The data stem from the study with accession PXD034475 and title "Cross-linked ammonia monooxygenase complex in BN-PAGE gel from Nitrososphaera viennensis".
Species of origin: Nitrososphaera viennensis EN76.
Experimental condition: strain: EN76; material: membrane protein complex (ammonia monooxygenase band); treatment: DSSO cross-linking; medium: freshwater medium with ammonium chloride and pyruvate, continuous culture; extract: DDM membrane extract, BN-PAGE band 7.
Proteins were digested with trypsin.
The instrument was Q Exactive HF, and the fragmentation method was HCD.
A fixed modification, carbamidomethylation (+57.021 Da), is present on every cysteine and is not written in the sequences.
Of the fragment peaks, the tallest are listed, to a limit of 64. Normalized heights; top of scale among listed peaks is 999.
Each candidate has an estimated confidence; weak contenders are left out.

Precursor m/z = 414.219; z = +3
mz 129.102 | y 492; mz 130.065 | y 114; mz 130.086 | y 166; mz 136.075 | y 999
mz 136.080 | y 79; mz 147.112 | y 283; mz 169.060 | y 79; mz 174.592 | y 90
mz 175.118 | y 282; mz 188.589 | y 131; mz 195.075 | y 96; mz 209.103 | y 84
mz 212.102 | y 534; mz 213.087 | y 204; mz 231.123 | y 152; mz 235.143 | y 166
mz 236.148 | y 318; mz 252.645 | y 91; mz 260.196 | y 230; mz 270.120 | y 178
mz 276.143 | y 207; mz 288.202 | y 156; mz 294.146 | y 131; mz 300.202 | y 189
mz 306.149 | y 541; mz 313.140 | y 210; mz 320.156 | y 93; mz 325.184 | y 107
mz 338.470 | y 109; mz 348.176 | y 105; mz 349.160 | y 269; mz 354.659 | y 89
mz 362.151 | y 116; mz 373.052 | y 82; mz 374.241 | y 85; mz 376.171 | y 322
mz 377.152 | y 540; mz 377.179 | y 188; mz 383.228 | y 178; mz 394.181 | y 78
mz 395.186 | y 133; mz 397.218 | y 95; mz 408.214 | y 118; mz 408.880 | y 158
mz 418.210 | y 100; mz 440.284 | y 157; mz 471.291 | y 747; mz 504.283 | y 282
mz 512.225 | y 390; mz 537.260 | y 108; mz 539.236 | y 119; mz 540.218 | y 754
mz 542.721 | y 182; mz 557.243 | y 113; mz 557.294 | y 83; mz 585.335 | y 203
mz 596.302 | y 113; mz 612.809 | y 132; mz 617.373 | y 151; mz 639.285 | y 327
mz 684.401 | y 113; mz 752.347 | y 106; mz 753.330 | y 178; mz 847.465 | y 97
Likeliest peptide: QGAHYVNPNIK
P(correct): 0.99
Modifications: none; Chemical formula: C55H85N17O16; Share of listed intensity explained: 57%; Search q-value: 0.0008; Protein match: Putative ABC uptake transporter, substrate-binding protein/surface lipoprotein (NVIE_015900, A0A060HRL8); Species: Nitrososphaera viennensis; Residues whose order the peaks leave open: Q1-H4
Ions assigned: 147.112 [y1], 260.196 [y2], 374.241 [y3], 471.291 [y4], 236.148 [y4++], 585.335 [y5], 684.401 [y6], 847.465 [y7], 394.181 [b4], 557.243 [b5], 129.102 [y1-H2O], 130.086 [y1-NH3], 169.060 [b2-NH3], 376.171 [b4-H2O], 377.152 [b4-NH3], 188.589 [b4-H2O++], 539.236 [b5-H2O], 540.218 [b5-NH3], 270.120 [b5-H2O++], 639.285 [b6-NH3], 752.347 [b7-H2O], 753.330 [b7-NH3], 408.214 [p-H2O+++], 209.103 [internal-AH], 212.102 [internal-NP], 325.184 [internal-PNI], 377.179 [internal-YVN], 136.075 [immonium Y]